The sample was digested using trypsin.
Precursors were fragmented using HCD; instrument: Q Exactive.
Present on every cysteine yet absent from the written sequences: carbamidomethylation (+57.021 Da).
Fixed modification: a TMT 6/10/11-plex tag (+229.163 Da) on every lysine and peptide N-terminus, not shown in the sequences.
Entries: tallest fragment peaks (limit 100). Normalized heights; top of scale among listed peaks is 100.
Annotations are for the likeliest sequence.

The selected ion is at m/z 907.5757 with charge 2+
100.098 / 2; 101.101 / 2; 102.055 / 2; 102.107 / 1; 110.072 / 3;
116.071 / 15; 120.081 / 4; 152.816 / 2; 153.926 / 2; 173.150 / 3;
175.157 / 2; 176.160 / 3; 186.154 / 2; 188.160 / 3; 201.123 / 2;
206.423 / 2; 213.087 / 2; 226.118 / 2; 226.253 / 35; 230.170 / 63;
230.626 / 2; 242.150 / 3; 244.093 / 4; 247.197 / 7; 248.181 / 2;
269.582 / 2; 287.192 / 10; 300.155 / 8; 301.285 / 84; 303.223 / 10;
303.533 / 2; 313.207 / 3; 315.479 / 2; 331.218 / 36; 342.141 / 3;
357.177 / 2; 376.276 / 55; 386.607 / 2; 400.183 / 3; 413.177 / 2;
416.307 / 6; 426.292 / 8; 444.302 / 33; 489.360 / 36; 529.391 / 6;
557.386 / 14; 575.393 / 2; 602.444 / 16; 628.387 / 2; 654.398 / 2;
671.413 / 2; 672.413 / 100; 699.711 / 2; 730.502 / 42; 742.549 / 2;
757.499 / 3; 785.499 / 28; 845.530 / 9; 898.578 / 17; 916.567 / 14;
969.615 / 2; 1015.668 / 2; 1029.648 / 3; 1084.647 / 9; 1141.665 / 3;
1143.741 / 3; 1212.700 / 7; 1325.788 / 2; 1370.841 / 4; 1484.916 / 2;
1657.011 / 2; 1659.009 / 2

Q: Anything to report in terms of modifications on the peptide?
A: No reportable modification.

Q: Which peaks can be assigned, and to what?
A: 376.276 y1 +K, 489.360 y2 +L, 602.444 y3 +I, 730.502 y5 +GA, 845.530 y6 +D, 916.567 y7 +A, 1029.648 y8 +L, 1370.841 y11 +LDI, 331.218 b1 +T, 444.302 b2 +L, 557.386 b3 +L, 672.413 b4 +D, 785.499 b5 +I, 898.578 b6 +L, 969.615 b7 +A, 1084.647 b8 +D, 1141.665 b9 +G, 1212.700 b10 +A, 1325.788 b11 +I, 426.292 b2-H2O, 654.398 b4-H2O, 303.223 a1, 416.307 a2, 529.391 a3, 757.499 a5, 242.150 int. GAI, 244.093 int. ADG, 300.155 int. LAD, 357.177 int. LADG, 230.170 cleaved tag

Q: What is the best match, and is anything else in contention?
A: TLLDILADGAILK [0.99]

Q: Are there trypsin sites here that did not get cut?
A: Missed sites: 0.

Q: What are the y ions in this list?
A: y1, y2, y3, y5, y6, y7, y8 and y11.